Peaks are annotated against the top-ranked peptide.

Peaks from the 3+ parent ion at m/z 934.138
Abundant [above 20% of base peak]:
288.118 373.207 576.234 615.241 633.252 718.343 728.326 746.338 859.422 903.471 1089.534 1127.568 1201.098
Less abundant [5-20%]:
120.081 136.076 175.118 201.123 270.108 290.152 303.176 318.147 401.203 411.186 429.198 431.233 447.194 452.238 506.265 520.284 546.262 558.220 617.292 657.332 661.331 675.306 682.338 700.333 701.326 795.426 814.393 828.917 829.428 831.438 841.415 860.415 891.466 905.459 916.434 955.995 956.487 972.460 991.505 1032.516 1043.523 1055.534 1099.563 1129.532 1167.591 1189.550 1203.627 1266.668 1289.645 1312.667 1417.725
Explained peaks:
175.118	y1
520.284	y4
903.471	y8
452.238	y8++
1032.516	y9
1089.534	y10
1289.645	y12
1417.725	y13
972.460	b10
1312.667	b14
955.995	y19-NH3++
991.505	y20-NH3++
1055.534	y21-H2O++
Plausible peptides:
  GTPVNM(+15.99)GEAVGVIAAQSIGEPGTQLTMR: 90%
Calculated monoisotopic mass: 2799.3895 Da
Matched intensity: 20%
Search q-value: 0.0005
Neutral mass: 2799.392 Da

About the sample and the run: Peptides were generated by digestion with trypsin. Tandem mass spectra were obtained on Orbitrap Exploris 480 by means of HCD fragmentation.